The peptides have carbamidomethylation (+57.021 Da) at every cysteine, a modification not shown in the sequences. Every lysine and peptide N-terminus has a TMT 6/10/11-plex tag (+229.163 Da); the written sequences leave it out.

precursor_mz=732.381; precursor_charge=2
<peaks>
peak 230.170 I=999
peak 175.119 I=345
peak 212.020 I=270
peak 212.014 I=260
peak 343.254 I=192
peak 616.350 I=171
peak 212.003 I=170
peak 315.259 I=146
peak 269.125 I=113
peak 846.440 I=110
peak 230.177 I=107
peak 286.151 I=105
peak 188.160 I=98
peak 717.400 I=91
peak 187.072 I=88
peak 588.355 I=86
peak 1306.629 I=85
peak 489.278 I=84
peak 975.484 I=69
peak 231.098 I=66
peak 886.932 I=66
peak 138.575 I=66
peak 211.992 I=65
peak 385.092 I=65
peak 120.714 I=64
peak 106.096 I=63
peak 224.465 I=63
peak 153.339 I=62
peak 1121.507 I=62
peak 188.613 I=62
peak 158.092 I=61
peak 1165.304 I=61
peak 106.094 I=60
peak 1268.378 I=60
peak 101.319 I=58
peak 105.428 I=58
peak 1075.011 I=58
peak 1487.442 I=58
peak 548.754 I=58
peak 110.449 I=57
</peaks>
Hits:
- ISGETEESVQR, probability 0.99
Share of listed intensity explained: 52%
Bonds covered: 6 of 10
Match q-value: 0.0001
Source protein: Fragile X messenger ribonucleoprotein 1 homolog (Fmr1, Q9NFU0)
Neutral mass: 1462.747 Da
Assignments: y1 175.119, y4 489.278, y10 1121.507, b1 343.254, b4 616.350, b5 717.400, b6 846.440, b7 975.484, y1-NH3 158.092, y2-NH3 286.151, a1 315.259, a4 588.355, tag ion 230.170

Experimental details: Origin (species): Drosophila melanogaster. Experimental condition: material: whole embryos; time: 3-5 h after egg laying (post-MZT); extract: iPOND streptavidin pull-down of EdU-labelled nascent chromatin; multiplexed conditions: EdU pulse and thymidine chase replicates. Proteolysis: trypsin. MS2 fragmentation method: HCD.